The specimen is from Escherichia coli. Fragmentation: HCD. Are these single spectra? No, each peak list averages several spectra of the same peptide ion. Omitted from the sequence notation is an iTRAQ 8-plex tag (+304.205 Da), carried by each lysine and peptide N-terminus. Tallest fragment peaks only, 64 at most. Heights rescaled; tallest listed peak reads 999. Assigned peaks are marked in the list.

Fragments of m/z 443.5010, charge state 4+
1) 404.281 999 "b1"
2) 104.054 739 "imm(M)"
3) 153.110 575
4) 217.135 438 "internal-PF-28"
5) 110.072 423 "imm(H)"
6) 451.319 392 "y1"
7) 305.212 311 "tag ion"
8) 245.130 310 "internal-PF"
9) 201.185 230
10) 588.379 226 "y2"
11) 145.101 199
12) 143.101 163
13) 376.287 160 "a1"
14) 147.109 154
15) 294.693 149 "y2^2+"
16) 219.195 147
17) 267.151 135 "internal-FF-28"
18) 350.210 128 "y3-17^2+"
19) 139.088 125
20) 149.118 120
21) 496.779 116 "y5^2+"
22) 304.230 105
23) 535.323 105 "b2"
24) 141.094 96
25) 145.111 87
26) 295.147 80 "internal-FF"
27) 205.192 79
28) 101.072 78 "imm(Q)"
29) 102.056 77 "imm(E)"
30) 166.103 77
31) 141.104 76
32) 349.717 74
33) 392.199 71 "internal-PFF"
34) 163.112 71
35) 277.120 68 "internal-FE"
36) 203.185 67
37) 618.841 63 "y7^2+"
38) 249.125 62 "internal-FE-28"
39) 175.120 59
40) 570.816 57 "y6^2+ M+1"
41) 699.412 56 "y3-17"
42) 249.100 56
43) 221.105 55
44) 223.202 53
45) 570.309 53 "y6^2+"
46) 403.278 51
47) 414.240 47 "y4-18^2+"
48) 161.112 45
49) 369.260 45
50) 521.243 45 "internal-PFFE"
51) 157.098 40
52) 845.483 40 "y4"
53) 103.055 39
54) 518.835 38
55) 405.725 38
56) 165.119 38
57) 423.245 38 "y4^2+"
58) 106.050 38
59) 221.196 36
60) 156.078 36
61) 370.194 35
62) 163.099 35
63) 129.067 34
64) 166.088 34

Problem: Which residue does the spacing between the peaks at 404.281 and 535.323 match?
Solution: The two peaks differ by 131.042; this matches methionine (M), residue mass 131.040.

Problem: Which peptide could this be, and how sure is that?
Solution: VMPFFEQHK, probability 99%